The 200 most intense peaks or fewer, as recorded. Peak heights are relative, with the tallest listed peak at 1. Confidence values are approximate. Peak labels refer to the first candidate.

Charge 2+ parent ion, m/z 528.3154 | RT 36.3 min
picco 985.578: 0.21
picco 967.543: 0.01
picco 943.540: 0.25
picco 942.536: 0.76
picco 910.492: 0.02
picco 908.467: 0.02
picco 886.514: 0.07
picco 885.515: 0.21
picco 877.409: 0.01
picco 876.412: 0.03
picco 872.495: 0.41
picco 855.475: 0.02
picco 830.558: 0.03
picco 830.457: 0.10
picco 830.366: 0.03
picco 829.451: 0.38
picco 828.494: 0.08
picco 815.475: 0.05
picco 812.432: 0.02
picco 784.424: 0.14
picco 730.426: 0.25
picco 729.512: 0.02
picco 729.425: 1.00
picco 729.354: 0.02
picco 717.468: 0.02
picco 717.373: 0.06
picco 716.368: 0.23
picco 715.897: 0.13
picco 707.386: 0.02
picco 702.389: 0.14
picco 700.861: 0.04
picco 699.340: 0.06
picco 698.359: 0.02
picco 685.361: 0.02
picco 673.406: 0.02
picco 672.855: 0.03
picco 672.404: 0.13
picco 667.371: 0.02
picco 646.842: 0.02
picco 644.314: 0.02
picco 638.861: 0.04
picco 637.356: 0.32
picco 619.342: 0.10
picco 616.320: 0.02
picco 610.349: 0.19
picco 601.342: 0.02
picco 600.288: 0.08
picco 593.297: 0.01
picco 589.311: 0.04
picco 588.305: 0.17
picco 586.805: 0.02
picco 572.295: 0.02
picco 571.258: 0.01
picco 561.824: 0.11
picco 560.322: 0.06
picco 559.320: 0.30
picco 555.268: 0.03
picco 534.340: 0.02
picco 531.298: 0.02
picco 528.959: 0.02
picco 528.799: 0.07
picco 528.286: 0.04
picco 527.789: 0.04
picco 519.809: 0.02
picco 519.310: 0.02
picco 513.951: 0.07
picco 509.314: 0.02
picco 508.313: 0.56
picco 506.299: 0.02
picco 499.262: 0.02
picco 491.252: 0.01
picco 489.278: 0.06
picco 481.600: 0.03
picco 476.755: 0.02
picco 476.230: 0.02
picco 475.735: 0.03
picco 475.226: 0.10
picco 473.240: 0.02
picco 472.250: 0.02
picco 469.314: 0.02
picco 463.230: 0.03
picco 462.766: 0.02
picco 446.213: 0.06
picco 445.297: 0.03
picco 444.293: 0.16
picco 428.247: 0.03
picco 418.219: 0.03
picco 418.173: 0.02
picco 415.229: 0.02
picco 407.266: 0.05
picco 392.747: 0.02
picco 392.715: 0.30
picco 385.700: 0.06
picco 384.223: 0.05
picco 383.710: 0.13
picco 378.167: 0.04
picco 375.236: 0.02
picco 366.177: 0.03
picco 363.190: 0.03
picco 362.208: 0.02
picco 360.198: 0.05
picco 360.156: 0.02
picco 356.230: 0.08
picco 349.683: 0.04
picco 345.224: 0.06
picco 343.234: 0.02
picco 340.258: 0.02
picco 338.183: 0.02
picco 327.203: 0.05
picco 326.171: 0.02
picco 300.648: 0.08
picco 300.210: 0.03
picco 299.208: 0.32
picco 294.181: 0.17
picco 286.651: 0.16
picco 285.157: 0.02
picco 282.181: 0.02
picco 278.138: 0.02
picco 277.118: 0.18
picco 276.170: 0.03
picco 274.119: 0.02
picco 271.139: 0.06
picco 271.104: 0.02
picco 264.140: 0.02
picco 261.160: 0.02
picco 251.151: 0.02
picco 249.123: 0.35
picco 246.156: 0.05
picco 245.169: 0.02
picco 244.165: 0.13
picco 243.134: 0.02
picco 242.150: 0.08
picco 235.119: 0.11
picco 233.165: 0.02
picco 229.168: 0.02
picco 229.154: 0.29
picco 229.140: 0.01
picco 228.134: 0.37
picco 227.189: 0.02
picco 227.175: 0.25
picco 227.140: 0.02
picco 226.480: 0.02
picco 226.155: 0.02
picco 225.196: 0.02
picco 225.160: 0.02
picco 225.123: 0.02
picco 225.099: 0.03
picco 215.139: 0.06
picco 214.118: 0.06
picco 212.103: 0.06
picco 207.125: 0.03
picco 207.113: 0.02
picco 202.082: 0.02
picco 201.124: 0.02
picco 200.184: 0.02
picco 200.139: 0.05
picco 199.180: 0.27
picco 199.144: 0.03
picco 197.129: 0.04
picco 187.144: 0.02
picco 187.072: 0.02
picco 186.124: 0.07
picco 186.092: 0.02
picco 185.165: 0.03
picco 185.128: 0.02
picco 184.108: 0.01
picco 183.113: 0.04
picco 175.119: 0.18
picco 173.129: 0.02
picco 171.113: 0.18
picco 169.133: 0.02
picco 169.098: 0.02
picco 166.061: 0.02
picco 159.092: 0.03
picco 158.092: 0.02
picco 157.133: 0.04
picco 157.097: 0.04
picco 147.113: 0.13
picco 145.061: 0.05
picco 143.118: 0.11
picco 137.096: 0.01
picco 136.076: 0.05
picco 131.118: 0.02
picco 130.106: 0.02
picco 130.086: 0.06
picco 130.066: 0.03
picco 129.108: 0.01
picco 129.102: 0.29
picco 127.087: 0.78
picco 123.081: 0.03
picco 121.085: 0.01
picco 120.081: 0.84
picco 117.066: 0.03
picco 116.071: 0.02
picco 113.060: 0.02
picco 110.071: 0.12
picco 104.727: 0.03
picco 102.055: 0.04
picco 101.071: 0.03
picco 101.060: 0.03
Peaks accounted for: 175.119 [y1] | 246.156 [y2] | 345.224 [y3] | 444.293 [y4] | 559.320 [y5] | 672.404 [y6] | 729.425 [y7] | 828.494 [y8] | 885.515 [y9] | 942.536 [y10] | 171.113 [b2] | 228.134 [b3] | 327.203 [b4] | 384.223 [b5] | 158.092 [y1-17] | 462.766 [y10-18^2+] | 143.118 [a2] | 200.139 [a3] | 299.208 [a4] | 356.230 [a5] | 519.310 [prec-18^2+] | 214.118 [int GGV] | 271.139 [int GGVG] | 229.140 [b3 isotope] | 300.210 [a4 isotope] | 445.297 [y4 isotope] | 519.809 [prec-18^2+ isotope] | 560.322 [y5 isotope] | 673.406 [y6 isotope] | 730.426 [y7 isotope] | 886.514 [y9 isotope] | 943.540 [y10 isotope]
Best hit: IGGVGIDVVAR (confidence 99%)
Molecular formula: C46H82N14O14
Explained intensity: 30%
Backbone bonds with an ion: 10 of 10
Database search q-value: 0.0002
Measured neutral mass: 1054.616 Da

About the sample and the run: Protease for the digest: trypsin. Acquisition details: instrument Orbitrap Exploris 480, fragmentation HCD.